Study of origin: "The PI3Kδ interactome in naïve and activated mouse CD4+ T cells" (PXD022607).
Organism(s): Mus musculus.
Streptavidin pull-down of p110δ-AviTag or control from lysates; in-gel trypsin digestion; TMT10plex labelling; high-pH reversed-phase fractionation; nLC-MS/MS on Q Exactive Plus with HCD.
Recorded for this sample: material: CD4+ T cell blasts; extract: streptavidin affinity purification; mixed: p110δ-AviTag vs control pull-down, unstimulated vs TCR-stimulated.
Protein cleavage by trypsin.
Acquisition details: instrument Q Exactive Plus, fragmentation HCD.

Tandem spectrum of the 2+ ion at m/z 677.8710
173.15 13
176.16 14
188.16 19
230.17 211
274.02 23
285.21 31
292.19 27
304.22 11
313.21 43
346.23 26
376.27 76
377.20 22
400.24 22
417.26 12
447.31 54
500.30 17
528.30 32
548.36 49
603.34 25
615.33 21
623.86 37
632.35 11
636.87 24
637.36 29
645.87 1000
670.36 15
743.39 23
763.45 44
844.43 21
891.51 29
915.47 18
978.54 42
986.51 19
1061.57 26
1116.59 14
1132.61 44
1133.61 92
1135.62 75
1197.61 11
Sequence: [+229.1629]-M[+15.9949]SQSQTAK[+229.1629] 90%
Modifications: a TMT 6/10/11-plex tag on the N-terminus, oxidation on M1 and a TMT 6/10/11-plex tag on K8
Intensity explained: 72%
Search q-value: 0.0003
Protein match: Double-strand break repair protein MRE11 (Mre11, Q61216)
Location: 673-680
Protein's organism: Mus musculus
Observed mass: 1353.727 Da
Assigned peaks:
- 645.87: precursor-CH4SO++
- 230.17: intact tag
- 376.27: y1+
- 447.31: y2+
- 548.36: y3+
- 763.45: y5+
- 978.54: y7+
- 528.30: b3-CH4SO+
- 891.51: y6+
- 743.39: b5-CH4SO+
- 400.24: b2-CH4SO+
- 377.20: b1+
- 844.43: b6-CH4SO+
- 615.33: b4-CH4SO+
- 915.47: b7-CH4SO+